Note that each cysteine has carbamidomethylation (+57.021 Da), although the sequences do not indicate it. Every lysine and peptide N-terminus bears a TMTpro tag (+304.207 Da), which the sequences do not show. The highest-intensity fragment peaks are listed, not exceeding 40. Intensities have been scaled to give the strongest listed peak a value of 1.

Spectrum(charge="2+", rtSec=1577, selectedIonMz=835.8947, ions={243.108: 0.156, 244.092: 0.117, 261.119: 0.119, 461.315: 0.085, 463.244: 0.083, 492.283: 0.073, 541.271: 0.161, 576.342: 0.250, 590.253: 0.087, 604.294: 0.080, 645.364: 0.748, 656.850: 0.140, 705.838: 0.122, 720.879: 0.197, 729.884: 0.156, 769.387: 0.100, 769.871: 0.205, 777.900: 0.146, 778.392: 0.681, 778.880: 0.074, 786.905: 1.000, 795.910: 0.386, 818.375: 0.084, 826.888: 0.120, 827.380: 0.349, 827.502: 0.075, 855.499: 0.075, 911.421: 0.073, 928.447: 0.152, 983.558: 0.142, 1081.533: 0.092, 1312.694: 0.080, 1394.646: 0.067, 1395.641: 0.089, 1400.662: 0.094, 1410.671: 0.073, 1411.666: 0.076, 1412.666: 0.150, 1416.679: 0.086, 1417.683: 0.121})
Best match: RDS(+79.97)PLQGSGQQN
Est. probability: 0.99
PTMs: phosphorylation on S3
Formula: C58[13C]7H109N20[15N]2O27P
Explained intensity: 67%
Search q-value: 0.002
Protein match: Mitogen-activated protein kinase kinase kinase kinase 4 (MAP4K4, O95819)
Position in protein: 637-648
Neutral mass: 1669.775 Da
Order not shown by the fragments: P4-Q6, G7-Q10
Fragment annotation: y2-H2O = 243.108, y2-NH3 = 244.092, y2 = 261.119, b1 = 461.315, b6-H3PO4++ = 492.283, b6++ = 541.271, b2 = 576.342, y6 = 590.253, b8-H2O++ = 604.294, b3-H3PO4 = 645.364, b10-H3PO4++ = 656.850, b10++ = 705.838, b11-H3PO4++ = 720.879, b11++ = 769.871, prec-H3PO4++ = 786.905, prec-H2O++ = 826.888, prec-NH3++ = 827.380, b5-H3PO4 = 855.499, y9-NH3 = 911.421, y9 = 928.447, b6-H3PO4 = 983.558, b6 = 1081.533, b10-H3PO4 = 1312.694, b10 = 1410.671, b10 M+1 = 1411.666

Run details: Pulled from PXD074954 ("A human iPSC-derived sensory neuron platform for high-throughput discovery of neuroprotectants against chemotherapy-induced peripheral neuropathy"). Sample organism: Homo sapiens. The sample: run type: fraction series; extract: Fe-NTA phosphopeptide enrichment; fraction: 7. Peptides were generated by digestion with trypsin. Run on Orbitrap Ascend, fragmented with HCD.